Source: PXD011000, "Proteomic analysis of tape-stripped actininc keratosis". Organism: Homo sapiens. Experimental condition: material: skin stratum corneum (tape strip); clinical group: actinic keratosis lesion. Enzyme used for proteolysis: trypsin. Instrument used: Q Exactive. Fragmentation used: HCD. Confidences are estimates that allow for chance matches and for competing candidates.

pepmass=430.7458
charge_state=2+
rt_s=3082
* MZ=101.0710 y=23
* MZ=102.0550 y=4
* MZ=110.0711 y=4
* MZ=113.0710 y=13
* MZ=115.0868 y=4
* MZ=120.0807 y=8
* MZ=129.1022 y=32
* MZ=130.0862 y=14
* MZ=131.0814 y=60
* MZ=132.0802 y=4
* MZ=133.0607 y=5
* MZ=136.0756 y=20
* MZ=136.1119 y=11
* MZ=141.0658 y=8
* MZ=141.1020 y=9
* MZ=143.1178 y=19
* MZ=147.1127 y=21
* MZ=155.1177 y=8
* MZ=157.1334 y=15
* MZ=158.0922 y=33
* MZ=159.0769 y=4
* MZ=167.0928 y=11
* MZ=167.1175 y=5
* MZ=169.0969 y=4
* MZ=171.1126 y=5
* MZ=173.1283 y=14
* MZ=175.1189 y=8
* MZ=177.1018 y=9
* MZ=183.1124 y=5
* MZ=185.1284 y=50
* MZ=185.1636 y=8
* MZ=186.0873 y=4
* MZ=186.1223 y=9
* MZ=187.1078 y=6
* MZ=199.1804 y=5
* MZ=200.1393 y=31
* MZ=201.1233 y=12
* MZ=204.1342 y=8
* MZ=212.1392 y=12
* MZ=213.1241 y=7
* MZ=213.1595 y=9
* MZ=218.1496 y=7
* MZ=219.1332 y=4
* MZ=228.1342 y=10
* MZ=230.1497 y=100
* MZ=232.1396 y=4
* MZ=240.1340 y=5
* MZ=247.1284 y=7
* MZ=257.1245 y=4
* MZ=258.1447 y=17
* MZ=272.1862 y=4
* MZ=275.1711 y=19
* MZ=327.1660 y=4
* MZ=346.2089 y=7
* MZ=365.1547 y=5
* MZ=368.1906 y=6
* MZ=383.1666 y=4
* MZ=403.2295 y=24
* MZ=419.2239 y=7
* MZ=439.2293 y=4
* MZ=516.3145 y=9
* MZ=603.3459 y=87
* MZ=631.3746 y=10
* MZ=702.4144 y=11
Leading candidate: [+57.0215]-TVSLGAGAK
Posterior probability: 0.85
Formula: C36H65N11O13 | Calculated mass: 859.4763 Da | Share of listed intensity explained: 56% | Backbone bonds with an ion: 8 of 8 | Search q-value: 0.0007 | Taxon: Homo sapiens | Order not shown by the fragments: none
Annotation:
mz,ion
230.1497,a2
603.3459,y7
131.0814,a1
129.1022,y1-H2O
200.1393,y2-H2O
403.2295,y5
147.1127,y1
143.1178,internal-LG-CO
275.1711,y3
258.1447,b2
130.0862,y1-NH3
201.1233,y2-NH3
702.4144,y8
516.3145,y6
218.1496,y2
346.2089,y4
187.1078,internal-VS
240.1340,b2-H2O
171.1126,internal-LG
257.1245,internal-GAGA
169.0969,internal-VS-H2O
159.0769,b1
327.1660,b3-H2O
186.0873,internal-GAG